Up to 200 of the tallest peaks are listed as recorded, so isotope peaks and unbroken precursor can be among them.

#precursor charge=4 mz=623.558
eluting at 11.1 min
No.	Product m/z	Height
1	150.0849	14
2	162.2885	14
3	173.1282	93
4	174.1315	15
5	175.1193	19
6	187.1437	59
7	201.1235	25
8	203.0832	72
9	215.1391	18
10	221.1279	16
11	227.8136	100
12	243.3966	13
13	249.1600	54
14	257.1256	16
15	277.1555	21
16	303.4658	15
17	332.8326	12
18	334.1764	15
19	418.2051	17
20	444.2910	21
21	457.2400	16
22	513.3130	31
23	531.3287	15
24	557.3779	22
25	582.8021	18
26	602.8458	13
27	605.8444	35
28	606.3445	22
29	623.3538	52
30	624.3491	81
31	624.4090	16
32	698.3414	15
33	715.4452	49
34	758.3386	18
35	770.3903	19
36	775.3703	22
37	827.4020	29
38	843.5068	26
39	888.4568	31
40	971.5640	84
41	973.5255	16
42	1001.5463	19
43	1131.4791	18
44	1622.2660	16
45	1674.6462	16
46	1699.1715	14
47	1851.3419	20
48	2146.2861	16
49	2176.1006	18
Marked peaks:
a2 173.1282
a2+i 174.1315
y1 175.1193
b2 201.1235
y4 418.2051
y10(2+) 582.8021
y18(3+) 698.3414
y7-NH3 758.3386
y7 775.3703
y8 888.4568
y9 1001.5463
Top candidate: SITPHTDFEAEVYILNKDEGGR
Certainty: 0.90
Alternatives: none
Mods: none
Matched intensity: 21%
Backbone bonds with an ion: 8 of 21
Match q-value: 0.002
Species: Campylobacter jejuni
Neutral mass: 2490.203 Da

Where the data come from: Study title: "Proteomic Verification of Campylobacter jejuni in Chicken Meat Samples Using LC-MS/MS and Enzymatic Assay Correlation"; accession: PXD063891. The sample originates from Campylobacter jejuni. Bacterial colonies isolated from retail chicken meat, screened with a chromogenic hippuricase assay for Campylobacter jejuni, were analysed by shotgun proteomics to verify species identity. Isolates with both positive and negative enzymatic results were included. The digest was prepared with trypsin. Run on Orbitrap Exploris 240.